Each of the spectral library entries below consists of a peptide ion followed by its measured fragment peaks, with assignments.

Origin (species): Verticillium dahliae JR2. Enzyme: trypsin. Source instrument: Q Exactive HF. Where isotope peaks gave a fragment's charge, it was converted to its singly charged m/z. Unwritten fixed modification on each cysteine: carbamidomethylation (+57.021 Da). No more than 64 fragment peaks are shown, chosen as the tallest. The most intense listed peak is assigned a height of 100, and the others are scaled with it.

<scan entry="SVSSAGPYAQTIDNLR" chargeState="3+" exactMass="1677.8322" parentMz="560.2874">
<mzs>120.081 129.067 129.102 130.087 136.076 141.102 143.118 147.113 155.081 159.113 169.062 171.114 171.149 175.119 185.092 186.088 187.108 187.144 195.077 197.129 199.145 201.124 213.087 226.119 231.098 233.129 234.145 241.084 259.093 260.197 314.677 318.144 354.167 355.221 361.184 370.242 402.248 471.226 501.340 517.273 572.376 618.320 630.357 688.364 709.438 727.414 731.404 841.450 842.441 859.462 879.542 912.494 930.497 994.570 1105.601 1123.605 1190.620 1233.642 1273.659 1291.670 1308.692 1394.739 1564.839 1568.109</mzs>
<intensities>14 8 32 14 28 4 13 17 9 100 9 7 39 15 4 14 23 5 9 4 22 5 12 10 23 10 13 20 19 11 18 12 4 8 7 4 19 4 5 35 12 8 31 10 18 42 53 10 12 17 7 5 14 37 18 19 4 13 8 15 30 8 9 4</intensities>
<ion>"" "" "" "" "Y immonium" "" "" "" "" "a2" "" "" "" "y1" "" "" "b2" "" "" "" "" "" "" "int. AGP" "" "" "" "" "" "" "" "int. GPY" "" "" "" "" "y3" "b6-H2O" "" "y4" "" "" "y5" "" "" "" "y6" "y7-H2O" "y7-NH3" "y7" "" "y8-H2O" "y8" "" "" "" "y10" "" "" "" "" "" "" ""</ion>
</scan>
Confidence: 99%